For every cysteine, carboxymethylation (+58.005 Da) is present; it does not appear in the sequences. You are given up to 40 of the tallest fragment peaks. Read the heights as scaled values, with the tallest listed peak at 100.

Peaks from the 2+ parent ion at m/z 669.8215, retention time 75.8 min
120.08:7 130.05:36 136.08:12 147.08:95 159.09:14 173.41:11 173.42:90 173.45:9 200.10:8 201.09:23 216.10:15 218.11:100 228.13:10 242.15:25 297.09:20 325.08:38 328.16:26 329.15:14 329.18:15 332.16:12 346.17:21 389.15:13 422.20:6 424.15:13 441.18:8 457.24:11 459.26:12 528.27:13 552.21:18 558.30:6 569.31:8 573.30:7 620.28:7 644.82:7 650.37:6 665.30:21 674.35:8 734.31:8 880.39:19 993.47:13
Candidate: YCVQLSQIQAQ
How sure: secure, 99%
Modified residues: only the fixed ones | Elemental formula: C57H91N15O20S | Intensity explained: 73% | Bond coverage: 8 of 10 | From protein: Keratin, type I cytoskeletal 10 (KRT10, P13645) | Species: Homo sapiens | Order not shown by the fragments: Y1-C2, S6-Q7
Annotation: y2 218.11, y1 147.08, b2 325.08, y1-NH3 130.05, y3-H2O 328.16, int(QL) 242.15, y2-NH3 201.09, b5 665.30, y3 346.17, a2 297.09, b7 880.39, b4 552.21, int(QLS) 329.18, int(SQ) 216.10, y3-NH3 329.15, b3 424.15, int(CVQ) 389.15, b8 993.47, immonium Y 136.08, y4 459.26, int(QLSQ) 457.24, int(VQ) 228.13, y6 674.35, y2-H2O 200.10

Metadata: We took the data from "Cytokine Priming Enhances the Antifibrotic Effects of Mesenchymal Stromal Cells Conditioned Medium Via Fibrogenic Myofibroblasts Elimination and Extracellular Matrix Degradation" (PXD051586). The sample derives from Homo sapiens. Sample details: strain: adipose-derived mesenchymal stromal cells; material: conditioned medium; treatment: none (resting); extract: proteins retained on 3 kDa filter. Cleavage enzyme: trypsin. MS instrument: Orbitrap Fusion.